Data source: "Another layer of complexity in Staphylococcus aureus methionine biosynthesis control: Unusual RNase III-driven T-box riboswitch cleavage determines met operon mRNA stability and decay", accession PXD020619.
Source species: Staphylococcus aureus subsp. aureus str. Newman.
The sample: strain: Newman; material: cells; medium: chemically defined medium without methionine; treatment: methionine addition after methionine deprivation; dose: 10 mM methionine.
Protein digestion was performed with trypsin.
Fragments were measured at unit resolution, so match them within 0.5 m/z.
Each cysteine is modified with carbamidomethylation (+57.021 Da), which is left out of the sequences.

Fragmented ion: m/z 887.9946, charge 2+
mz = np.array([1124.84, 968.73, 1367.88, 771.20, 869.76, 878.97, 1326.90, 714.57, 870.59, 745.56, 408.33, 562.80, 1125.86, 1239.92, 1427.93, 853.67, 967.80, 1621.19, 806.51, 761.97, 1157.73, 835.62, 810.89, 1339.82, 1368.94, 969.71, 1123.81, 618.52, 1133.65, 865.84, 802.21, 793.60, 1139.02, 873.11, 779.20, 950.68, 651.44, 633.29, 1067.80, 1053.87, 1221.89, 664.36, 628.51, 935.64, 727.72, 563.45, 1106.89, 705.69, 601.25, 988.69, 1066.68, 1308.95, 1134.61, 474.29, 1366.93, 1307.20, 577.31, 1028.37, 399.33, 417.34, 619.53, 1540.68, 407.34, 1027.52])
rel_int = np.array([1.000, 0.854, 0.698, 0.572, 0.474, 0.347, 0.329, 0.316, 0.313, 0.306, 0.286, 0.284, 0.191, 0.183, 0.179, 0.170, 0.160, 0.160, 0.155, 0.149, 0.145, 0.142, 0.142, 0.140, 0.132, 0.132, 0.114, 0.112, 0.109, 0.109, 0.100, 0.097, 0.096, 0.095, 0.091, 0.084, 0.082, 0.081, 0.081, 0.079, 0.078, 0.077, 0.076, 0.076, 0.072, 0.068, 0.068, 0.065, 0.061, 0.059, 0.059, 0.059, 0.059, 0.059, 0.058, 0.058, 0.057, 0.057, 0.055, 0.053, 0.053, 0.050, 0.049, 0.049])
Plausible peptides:
- YALTSDGVSPR[+10.0083]PIPGVK[+8.0142] (almost certain)
PTMs: a heavy SILAC label on R11 and a heavy SILAC label on K17; Calculated mass: 1773.9744 Da; Precursor error: +0.1 ppm; Explained intensity: 60%; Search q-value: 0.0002; Protein match: Pyruvate flavodoxin ferredoxin oxidoreductase, alpha subunit (porA, A0A0H3K8F3); Residues: 407-423; Protein's organism: Staphylococcus aureus; Measured neutral mass: 1773.975 Da; Order taken from the database: S9-R11, P12-I13, P14-K17
Ion assignments:
- 408.33: y4
- 618.52: y6
- 619.53: y6 iso1
- 633.29: b6-H2O
- 651.44: b6
- 705.69: y14-H2O^2+
- 714.57: y14^2+
- 771.20: y15^2+
- 806.51: y16^2+
- 878.97: prec-H2O^2+
- 950.68: y9-H2O
- 968.73: y9
- 969.71: y9 iso1
- 1067.80: y10
- 1106.89: y11-H2O
- 1124.84: y11
- 1125.86: y11 iso1
- 1157.73: b11
- 1221.89: y12-H2O
- 1239.92: y12
- 1308.95: y13-H2O
- 1326.90: y13
- 1339.82: a13
- 1367.88: b13
- 1368.94: b13 iso1
- 1427.93: y14